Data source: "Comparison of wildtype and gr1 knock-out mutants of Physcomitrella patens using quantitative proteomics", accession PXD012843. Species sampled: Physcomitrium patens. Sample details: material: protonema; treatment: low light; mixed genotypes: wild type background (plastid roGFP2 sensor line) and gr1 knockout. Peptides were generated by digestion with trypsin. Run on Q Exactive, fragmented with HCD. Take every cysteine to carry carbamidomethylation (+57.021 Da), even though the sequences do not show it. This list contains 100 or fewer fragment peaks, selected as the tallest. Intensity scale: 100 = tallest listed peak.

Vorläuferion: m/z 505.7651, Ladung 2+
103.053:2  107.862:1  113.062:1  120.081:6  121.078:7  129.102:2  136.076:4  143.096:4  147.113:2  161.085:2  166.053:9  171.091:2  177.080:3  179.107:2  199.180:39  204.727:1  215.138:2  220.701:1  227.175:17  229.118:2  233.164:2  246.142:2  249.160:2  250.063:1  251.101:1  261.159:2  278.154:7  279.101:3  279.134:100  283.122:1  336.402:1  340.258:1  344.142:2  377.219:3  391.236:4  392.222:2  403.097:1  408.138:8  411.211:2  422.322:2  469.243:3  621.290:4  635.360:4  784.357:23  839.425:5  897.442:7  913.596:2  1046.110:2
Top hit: ILYDEVMK - confident, 99%
Molecular formula: C46H75N9O14S
Mass error: +0.2 ppm
Intensity explained: 38%
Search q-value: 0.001
Order not shown by the fragments: D4-E5
Peak annotations:
- 129.102: y1-H2O
- 136.076: Y immonium
- 147.113: y1
- 199.180: a2
- 227.175: b2
- 278.154: y2
- 344.142: DEV internal
- 377.219: y3
- 408.138: YDE internal
- 621.290: y5
- 784.357: y6
- 897.442: y7